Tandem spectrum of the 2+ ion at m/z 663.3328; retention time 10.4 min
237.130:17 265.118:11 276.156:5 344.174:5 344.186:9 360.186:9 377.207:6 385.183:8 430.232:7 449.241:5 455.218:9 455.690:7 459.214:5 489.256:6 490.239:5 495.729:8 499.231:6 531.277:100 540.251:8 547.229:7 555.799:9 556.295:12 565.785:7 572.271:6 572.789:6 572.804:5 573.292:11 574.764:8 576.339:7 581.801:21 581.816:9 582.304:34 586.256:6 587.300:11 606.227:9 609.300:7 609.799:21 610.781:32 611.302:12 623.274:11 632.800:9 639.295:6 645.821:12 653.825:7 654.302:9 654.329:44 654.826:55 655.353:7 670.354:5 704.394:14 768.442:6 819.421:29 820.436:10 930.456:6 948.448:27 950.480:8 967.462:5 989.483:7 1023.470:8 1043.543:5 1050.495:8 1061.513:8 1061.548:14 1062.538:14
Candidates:
#1 YTLEDQKATEK [0.99]
Modifications: none | Elemental formula: C57H92N14O22 | Theoretical neutral mass: 1324.6511 Da | Precursor mass error: -0.0 ppm | Intensity explained: 42% | Cleavages seen: 7 of 10 | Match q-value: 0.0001 | Neutral mass: 1324.651 Da
Fragment matches: y2 at 276.156; y3 at 377.207; y5 at 576.339; y6 at 704.394; y7 at 819.421; y9 at 1061.548; y9(2+) at 531.277; y10(2+) at 581.801; b2 at 265.118; y4-18 at 430.232; y6-17(2+) at 344.186; y8-18 at 930.456; y9-18 at 1043.543; y10-17(2+) at 573.292; prec-18(2+) at 654.329; prec-17(2+) at 654.826

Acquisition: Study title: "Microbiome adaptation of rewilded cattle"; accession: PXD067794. Biological source: Bos taurus. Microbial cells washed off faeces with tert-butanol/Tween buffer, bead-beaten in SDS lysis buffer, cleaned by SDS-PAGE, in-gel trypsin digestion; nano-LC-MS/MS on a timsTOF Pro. Sample details: material: feces; setting: rewilded free-ranging herd, forest and coastal foraging; extract: microbial cell protein, in-gel tryptic digest. The proteins were cleaved with trypsin. The measurements were made on timsTOF Pro.